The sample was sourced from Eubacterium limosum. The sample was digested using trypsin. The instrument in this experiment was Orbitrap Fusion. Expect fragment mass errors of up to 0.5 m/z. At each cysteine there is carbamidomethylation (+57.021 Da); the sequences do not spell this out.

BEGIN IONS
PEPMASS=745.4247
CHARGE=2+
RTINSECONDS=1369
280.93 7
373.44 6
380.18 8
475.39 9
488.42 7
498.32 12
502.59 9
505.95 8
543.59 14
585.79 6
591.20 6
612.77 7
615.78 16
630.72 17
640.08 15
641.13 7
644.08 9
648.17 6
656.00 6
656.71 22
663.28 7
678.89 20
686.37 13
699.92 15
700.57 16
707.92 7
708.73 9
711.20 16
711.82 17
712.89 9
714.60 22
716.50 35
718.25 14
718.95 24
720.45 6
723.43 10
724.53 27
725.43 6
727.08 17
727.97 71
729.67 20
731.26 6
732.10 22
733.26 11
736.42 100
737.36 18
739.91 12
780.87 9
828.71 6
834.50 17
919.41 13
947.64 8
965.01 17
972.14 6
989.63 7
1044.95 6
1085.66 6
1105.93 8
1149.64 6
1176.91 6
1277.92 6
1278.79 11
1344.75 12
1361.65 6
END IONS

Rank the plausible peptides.
VLTTSCNVLLNKK - 0.99

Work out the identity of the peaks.
precursor-H2O++ (736.42) | y6 (714.60) | y7 (828.71)

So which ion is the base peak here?
At m/z 736.42: precursor-H2O++, corresponding to the whole peptide after loss of water.

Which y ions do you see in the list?
y6 and y7.

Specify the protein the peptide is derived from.
5,10-methylenetetrahydrofolate reductase (B2M23_04860, A0AAC9QST4), residues 61 to 73 (shared; other genes: 1).